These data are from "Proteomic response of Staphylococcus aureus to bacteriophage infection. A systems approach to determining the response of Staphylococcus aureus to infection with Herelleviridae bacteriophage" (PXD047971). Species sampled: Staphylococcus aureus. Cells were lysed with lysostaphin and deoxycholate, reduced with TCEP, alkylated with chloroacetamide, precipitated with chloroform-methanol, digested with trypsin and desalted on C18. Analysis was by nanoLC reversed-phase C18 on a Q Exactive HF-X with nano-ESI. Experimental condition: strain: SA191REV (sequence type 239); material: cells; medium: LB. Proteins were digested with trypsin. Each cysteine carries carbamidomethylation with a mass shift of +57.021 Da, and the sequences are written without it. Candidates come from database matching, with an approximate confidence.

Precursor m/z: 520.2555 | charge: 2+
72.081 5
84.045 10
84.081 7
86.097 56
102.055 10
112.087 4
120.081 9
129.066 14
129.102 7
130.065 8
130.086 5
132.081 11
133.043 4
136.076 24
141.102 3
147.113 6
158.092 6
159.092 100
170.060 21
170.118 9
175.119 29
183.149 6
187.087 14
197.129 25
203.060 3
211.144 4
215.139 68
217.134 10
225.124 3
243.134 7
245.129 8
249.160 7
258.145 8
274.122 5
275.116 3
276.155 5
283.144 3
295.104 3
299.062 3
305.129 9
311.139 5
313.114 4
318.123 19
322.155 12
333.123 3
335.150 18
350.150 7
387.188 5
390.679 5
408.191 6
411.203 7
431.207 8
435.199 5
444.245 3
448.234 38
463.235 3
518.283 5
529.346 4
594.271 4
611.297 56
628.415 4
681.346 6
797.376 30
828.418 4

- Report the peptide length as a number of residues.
  Residue count: 7.

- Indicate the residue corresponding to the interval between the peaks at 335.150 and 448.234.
  gap=113.084; residue=leucine or isoleucine (L/I); residue mass=113.084

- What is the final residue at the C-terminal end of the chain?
  Residue: arginine (R).

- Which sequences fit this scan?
  EIWYLCR, high, 99%

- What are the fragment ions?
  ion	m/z
immonium E-H2O	84.05
immonium L/I	86.10
a1	102.06
immonium R-NH3	112.09
immonium C(cam)	133.04
immonium Y	136.08
y1-NH3	158.09
immonium W	159.09
y1	175.12
a2	215.14
b2-H2O	225.12
b2	243.13
int(LC)	274.12
y2-NH3	318.12
int(WY-CO)	322.16
y2	335.15
int(WY)	350.15
y5-NH3^2	390.68
b3-H2O	411.20
y3-NH3	431.21
y3	448.23
int(IWY)	463.24
y4-NH3	594.27
y4	611.30
y5	797.38